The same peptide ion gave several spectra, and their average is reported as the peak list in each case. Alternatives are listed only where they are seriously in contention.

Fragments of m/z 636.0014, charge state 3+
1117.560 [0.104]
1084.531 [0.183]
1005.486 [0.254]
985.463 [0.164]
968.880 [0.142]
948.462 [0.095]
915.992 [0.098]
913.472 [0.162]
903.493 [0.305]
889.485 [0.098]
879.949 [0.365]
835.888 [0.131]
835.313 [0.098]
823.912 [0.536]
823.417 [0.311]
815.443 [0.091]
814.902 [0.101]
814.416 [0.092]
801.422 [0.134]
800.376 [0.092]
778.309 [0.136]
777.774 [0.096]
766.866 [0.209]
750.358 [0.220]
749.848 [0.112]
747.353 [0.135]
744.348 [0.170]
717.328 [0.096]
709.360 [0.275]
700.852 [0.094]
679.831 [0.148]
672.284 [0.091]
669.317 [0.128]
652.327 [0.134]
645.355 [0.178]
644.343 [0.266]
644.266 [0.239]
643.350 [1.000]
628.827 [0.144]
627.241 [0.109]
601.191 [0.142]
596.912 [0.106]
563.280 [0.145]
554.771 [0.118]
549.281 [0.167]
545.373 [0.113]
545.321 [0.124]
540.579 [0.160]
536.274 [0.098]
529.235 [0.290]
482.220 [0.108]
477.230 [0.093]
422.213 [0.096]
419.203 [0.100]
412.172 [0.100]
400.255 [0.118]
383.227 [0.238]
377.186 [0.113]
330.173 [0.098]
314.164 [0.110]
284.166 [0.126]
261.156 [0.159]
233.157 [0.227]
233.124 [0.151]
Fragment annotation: 643.350 -> y5, 823.912 -> y13(2+) M+1, 879.949 -> y14(2+), 823.417 -> y13(2+), 903.493 -> y7, 529.235 -> internal LDYH, 709.360 -> y11(2+), 644.343 -> y5 M+1, 383.227 -> y3, 233.157 -> a2, 766.866 -> y12(2+), 645.355 -> y5 M+2, 549.281 -> y13(3+), 985.463 -> b8-18, 261.156 -> b2, 652.327 -> b5, 284.166 -> y2, 1117.560 -> y9, 814.902 -> y13-17(2+), 700.852 -> y11-17(2+), 814.416 -> y13-18(2+)
Assignment: FILDYHDVFLPYVHK
P(correct): 99%
Modifications: none; Formula: C95H132N20O22

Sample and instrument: This one is from Zea mays. Peptide fragmentation: CID.